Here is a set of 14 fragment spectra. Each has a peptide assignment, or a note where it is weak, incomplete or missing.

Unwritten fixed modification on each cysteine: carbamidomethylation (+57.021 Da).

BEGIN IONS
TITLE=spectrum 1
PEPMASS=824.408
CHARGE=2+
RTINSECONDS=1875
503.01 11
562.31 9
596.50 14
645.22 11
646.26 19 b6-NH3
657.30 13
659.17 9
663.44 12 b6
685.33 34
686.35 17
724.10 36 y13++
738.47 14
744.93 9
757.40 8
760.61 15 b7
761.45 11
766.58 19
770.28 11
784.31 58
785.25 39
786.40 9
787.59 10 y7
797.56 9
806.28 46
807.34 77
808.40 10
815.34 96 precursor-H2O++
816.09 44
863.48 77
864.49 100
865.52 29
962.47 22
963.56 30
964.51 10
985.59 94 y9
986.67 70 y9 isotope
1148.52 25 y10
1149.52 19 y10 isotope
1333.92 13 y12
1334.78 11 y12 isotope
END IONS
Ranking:
- NSIGQYPTGNINVDR (0.99)
Formula: C69H110N22O25 | Observed mass: 1646.801 Da | Residues the ladder does not order: N1-S2, G4-Q5, G9-R15

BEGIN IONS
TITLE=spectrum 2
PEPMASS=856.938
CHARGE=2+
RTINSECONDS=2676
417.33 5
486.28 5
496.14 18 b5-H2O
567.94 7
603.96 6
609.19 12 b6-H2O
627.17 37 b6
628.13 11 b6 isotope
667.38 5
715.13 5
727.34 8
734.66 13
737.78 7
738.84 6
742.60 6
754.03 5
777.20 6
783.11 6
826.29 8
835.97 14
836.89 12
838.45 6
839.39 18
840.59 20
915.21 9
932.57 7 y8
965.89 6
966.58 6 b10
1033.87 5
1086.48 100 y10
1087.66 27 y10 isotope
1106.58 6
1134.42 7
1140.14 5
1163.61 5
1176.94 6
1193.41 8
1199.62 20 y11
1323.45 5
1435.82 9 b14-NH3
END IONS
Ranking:
- DIITALPGNADEIENK (0.90)
Formula: C73H121N19O28 | Observed mass: 1711.861 Da | Residues the ladder does not order: D1-A5, P7-G8, N9-A10, D11-K16

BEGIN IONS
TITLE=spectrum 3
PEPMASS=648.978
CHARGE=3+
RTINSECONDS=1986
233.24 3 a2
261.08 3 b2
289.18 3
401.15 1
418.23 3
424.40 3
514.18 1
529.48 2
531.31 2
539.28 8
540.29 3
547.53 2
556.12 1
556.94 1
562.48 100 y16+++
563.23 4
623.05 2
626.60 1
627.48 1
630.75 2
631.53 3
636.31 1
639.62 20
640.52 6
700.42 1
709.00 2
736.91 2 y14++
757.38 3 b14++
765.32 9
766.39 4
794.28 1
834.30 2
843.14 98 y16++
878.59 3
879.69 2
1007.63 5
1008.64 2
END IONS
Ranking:
- FLPDYTDGHQAGNPSGLR (0.90)
Formula: C85H125N25O28 | Observed mass: 1943.912 Da | Residues the ladder does not order: F1-L2, P3-D4, Y5-P14, S15-R18

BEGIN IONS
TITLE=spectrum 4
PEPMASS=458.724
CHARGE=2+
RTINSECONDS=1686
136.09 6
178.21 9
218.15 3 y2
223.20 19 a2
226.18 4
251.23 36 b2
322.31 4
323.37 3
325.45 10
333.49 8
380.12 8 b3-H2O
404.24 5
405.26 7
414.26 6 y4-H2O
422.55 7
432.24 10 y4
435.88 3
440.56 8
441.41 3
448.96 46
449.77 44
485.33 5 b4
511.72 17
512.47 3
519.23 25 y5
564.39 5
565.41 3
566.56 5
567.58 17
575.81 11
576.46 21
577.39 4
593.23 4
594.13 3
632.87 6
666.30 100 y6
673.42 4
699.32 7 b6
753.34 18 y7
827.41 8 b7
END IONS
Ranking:
- YSFSVDKA (0.99)
Formula: C42H61N9O14 | Observed mass: 915.433 Da | Residues the ladder does not order: V5-D6

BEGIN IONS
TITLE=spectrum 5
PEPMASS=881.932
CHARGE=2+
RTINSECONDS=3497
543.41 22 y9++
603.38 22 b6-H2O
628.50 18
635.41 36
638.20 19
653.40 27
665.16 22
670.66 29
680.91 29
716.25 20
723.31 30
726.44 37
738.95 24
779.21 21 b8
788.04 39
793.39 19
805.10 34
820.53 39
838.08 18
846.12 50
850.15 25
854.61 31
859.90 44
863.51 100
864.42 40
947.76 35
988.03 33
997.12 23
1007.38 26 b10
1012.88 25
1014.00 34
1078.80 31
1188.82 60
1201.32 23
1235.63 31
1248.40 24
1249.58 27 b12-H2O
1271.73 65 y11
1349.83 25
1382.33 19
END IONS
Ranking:
- TFATAEGTDILFDFSK (0.90)
Formula: C81H119N17O27 | Observed mass: 1761.849 Da | Residues the ladder does not order: T1-A5, E6-G7, D9-I10, L11-K16

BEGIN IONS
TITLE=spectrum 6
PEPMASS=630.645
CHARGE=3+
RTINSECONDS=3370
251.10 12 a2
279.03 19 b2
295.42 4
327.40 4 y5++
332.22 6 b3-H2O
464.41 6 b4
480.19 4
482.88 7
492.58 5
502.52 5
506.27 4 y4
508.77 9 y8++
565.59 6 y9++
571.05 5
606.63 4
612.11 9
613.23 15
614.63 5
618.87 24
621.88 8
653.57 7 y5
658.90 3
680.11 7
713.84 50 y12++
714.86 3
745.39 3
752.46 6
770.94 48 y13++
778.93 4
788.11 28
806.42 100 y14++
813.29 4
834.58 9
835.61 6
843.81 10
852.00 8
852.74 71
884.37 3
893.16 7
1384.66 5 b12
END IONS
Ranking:
- DYANPTVLDTFFPPHR (0.99)
Formula: C88H124N22O25 | Observed mass: 1888.913 Da | Residues the ladder does not order: D1-Y2, P5-V7, D9-F11, P13-R16

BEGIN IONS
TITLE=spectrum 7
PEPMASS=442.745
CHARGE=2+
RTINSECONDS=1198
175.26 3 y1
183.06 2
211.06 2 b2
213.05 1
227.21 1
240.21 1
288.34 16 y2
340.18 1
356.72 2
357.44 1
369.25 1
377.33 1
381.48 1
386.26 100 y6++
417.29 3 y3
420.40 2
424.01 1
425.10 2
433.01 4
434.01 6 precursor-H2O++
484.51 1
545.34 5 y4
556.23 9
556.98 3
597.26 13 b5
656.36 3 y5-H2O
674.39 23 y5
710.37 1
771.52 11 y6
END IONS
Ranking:
- LPEQELR (0.99)
Formula: C38H65N11O13 | Observed mass: 883.475 Da | Residues the ladder does not order: none

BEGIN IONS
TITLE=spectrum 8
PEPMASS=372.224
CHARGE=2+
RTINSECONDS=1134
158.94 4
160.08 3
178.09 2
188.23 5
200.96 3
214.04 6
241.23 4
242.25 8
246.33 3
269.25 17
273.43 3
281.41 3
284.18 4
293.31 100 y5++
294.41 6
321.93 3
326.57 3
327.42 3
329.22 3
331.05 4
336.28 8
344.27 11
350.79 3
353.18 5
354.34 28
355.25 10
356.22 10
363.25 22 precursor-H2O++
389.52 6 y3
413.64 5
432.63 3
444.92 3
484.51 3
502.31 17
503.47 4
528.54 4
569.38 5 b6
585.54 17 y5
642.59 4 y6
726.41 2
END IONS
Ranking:
- TGPVTLR (0.85)
- another sequence or form (0.15)
Formula: C32H58N10O10 | Observed mass: 742.433 Da | Residues the ladder does not order: P3-V4, T5-L6

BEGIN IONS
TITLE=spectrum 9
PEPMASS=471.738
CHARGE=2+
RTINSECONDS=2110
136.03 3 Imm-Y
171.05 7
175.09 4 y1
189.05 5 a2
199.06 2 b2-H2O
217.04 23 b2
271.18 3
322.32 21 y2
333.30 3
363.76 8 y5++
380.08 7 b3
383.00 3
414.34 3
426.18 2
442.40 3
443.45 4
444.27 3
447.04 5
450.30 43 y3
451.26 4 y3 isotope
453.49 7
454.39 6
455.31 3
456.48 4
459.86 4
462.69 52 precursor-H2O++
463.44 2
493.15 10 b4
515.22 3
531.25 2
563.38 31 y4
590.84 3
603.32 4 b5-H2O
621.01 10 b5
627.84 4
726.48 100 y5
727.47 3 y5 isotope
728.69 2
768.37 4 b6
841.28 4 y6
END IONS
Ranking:
- TDYLQFR (0.99)
Formula: C43H63N11O13 | Observed mass: 941.461 Da | Residues the ladder does not order: none

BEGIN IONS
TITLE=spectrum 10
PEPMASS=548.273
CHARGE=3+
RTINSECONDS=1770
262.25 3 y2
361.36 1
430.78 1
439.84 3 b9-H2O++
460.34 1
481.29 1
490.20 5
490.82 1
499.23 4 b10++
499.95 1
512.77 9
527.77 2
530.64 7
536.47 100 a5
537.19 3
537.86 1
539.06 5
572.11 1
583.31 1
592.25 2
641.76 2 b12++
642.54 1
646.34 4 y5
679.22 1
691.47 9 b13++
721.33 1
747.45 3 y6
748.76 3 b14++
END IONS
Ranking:
- LHPDTGSSTTWVVDK (0.90)
Formula: C72H111N19O25 | Observed mass: 1641.797 Da | Residues the ladder does not order: L1-T9, W11-V12

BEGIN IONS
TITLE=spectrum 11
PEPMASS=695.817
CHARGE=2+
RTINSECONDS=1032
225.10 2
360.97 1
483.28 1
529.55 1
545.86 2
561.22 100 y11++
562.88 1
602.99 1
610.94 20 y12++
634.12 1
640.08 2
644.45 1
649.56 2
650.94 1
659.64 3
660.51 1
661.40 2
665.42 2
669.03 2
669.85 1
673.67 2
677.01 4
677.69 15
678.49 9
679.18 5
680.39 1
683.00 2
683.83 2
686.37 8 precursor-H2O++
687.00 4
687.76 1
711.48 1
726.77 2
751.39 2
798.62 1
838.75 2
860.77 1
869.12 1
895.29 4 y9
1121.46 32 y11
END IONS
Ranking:
- VAVPEGSACGSDNK (0.90)
Formula: C55H91N17O23S | Observed mass: 1389.619 Da | Residues the ladder does not order: V1-A2, P4-E5, G6-K14

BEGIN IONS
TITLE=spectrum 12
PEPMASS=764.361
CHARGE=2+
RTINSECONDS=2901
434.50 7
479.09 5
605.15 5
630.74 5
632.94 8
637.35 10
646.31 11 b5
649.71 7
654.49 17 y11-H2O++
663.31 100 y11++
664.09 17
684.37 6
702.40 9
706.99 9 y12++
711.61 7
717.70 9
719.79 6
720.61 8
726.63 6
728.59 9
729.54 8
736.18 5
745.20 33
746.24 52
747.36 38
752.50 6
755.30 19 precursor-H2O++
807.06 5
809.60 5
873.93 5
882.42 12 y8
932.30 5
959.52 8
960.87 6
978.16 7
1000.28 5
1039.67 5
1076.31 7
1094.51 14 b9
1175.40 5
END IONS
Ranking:
- DSPCWTTFVVTSK (0.90)
Formula: C68H102N16O22S | Observed mass: 1526.707 Da | Residues the ladder does not order: P3-W5, T6-V9, V10-K13

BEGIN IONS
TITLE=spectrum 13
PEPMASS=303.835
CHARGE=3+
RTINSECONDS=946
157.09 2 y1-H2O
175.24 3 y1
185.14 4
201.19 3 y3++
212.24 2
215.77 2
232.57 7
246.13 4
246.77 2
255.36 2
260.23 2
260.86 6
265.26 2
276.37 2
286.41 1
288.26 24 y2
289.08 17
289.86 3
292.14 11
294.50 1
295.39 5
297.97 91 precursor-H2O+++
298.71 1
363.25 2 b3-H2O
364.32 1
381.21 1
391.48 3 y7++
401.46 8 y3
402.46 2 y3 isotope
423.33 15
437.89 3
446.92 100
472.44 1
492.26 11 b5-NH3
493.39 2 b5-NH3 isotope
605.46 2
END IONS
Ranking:
- QDHGALIR (0.99)
Formula: C38H64N14O12 | Observed mass: 908.483 Da | Residues the ladder does not order: D2-A5

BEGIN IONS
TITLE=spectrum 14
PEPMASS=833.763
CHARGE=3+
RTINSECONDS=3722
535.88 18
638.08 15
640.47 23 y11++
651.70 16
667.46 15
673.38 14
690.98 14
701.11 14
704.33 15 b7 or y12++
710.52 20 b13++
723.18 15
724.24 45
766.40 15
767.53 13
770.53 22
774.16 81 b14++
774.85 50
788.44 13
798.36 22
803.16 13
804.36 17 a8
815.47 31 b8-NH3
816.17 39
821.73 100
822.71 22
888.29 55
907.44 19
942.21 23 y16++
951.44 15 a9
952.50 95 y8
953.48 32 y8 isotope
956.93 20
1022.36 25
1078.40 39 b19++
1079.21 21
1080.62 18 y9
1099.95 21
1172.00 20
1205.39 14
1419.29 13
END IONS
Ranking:
- SILDTSSQFLQQAQPFEAYVVK (0.60)
- another sequence or form (0.40)
Observed mass: 2498.267 Da

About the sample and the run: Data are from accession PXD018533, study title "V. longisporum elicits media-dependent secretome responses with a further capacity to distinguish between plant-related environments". Sample origin: Verticillium longisporum. The sample: strain: Vl43; material: culture supernatant (exoproteome); medium: simulated xylem medium; time: 4 days in test medium after 4 days pre-culture. Proteins were digested with trypsin. Measured on LTQ Orbitrap Velos (CID). Fragment m/z values are accurate only to about 0.5.